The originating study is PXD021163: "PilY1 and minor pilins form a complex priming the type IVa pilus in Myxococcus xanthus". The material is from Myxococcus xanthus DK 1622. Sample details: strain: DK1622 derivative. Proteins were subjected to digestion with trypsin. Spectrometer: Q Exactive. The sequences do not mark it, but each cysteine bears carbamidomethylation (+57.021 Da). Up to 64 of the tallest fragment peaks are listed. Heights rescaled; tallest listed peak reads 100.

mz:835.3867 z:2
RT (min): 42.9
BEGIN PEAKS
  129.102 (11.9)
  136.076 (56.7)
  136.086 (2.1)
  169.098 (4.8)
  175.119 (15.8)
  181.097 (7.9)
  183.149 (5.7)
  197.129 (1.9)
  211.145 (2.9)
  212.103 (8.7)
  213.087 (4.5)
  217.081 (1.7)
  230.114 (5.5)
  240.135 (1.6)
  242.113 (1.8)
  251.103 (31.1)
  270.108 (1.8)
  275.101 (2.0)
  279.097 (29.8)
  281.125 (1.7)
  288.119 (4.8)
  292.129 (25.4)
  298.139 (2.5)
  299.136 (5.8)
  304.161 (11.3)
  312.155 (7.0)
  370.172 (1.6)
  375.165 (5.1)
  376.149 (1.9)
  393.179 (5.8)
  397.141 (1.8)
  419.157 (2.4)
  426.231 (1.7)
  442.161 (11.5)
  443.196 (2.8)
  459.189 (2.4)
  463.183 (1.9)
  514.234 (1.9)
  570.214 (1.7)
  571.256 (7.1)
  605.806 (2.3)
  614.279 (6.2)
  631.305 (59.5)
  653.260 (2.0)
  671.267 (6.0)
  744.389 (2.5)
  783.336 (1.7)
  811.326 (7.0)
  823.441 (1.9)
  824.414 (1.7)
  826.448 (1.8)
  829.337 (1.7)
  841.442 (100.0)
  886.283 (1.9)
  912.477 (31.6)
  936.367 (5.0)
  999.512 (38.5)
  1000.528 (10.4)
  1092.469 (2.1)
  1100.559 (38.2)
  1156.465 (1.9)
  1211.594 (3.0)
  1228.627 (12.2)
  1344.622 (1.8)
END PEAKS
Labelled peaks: 175.119 y1, 304.161 y2, 631.305 y5, 744.389 y6, 841.442 y7, 912.477 y8, 999.512 y9, 1100.559 y10, 1228.627 y11, 279.097 b2, 442.161 b3, 570.214 b4, 671.267 b5, 829.337 b7, 614.279 y5-17, 824.414 y7-17, 1211.594 y11-17, 605.806 y11-18^2+, 653.260 b5-18, 811.326 b7-18, 251.103 a2, 169.098 internal-AP, 183.149 internal-PI-28, 211.145 internal-PI, 212.103 internal-QT-18, 230.114 internal-QT, 292.129 internal-YQ, 375.165 internal-YQT-18, 393.179 internal-YQT, 136.076 imm. Y
What it could be: {"DYYQTSAPIPTEER": "99%"}
Mods: none; Theoretical neutral mass: 1668.7631 Da; Mass error: -2.6 ppm; Bonds covered: 10 of 13